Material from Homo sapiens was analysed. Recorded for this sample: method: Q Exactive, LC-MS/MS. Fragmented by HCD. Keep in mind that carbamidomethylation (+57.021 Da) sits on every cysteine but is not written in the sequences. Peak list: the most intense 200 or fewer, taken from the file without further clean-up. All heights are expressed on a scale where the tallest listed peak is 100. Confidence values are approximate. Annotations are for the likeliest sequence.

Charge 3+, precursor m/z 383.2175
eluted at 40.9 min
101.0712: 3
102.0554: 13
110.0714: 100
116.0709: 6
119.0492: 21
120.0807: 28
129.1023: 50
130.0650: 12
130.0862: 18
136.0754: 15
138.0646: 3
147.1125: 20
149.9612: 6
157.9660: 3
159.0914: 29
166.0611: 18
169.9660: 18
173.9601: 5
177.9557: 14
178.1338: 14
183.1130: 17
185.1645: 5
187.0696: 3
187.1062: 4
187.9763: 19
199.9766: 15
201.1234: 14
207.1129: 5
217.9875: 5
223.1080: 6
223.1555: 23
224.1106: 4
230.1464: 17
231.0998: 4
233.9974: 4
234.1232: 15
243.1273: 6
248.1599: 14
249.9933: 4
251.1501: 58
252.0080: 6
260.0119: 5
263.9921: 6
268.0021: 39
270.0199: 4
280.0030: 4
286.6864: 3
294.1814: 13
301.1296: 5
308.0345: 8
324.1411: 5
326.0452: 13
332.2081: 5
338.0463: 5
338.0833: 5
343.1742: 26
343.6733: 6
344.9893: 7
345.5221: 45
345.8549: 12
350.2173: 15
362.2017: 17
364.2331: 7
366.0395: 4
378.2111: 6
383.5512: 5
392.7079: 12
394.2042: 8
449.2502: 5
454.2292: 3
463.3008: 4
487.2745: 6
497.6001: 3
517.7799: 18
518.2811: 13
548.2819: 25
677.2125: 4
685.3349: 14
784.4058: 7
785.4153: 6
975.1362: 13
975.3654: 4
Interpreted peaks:
| m/z | ion |
|---|---|
| 110.0714 | Imm-H |
| 116.0709 | y2-NH3++ |
| 129.1023 | y1-H2O |
| 130.0862 | y1-NH3 |
| 147.1125 | y1 |
| 159.0914 | Imm-W |
| 223.1555 | a2 |
| 230.1464 | y2-H2O |
| 248.1599 | y2 |
| 251.1501 | b2 |
| 301.1296 | WN internal |
| 343.1742 | y5++ |
| 343.6733 | y5++ M+1 |
| 345.5221 | y8+++ |
| 345.8549 | y8+++ M+1 |
| 350.2173 | HLV internal |
| 362.2017 | y3 |
| 364.2331 | b3 |
| 392.7079 | y6++ |
| 449.2502 | y7++ |
| 463.3008 | b4 |
| 487.2745 | HLVH internal |
| 517.7799 | y8++ |
| 518.2811 | y8++ M+1 |
| 548.2819 | y4 |
| 685.3349 | y5 |
| 784.4058 | y6 |
| 785.4153 | y6 M+1 |
What it could be:
1. LHLVHWNTK [secure]
Bonds covered: 8 of 8
Stretches of unproven order: none